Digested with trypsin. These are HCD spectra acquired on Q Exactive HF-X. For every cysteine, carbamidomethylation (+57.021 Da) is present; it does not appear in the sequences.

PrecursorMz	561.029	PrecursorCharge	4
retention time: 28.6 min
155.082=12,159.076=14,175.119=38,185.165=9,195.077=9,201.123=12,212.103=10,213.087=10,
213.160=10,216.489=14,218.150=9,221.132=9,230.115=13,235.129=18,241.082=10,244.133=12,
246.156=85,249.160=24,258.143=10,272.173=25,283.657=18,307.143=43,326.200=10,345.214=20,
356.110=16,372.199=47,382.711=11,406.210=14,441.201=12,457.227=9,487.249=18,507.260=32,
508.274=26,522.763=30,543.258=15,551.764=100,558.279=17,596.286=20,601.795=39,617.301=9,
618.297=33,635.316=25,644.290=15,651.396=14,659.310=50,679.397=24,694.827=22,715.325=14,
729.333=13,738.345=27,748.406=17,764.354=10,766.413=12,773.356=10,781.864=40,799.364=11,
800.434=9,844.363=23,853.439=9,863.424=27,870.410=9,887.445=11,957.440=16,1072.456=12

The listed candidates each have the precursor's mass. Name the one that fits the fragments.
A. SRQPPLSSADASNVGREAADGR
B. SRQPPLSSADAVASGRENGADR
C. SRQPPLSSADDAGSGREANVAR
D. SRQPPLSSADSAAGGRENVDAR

Answer: D (SRQPPLSSADSAAGGRENVDAR).

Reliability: 99%
Ion assignments: 246.156 [y2], 659.310 [y13 2+], 372.199 [b3], 781.864 [y16 2+], 601.795 [y12 2+], 175.119 [y1], 522.763 [y10 2+], 738.345 [y15 2+], 679.397 [b6], 694.827 [y14 2+], 487.249 [y9 2+], 235.129 [b4 2+], 283.657 [b5 2+], 558.279 [y11 2+], 748.406 [b7-H2O], 651.396 [a6], 159.076 [internal SA], 230.115 [internal SAA], 729.333 [y15-H2O 2+], 201.123 [internal LS], 766.413 [b7], 773.356 [y16-NH3 2+], 212.103 [internal SAA-H2O], 853.439 [b8]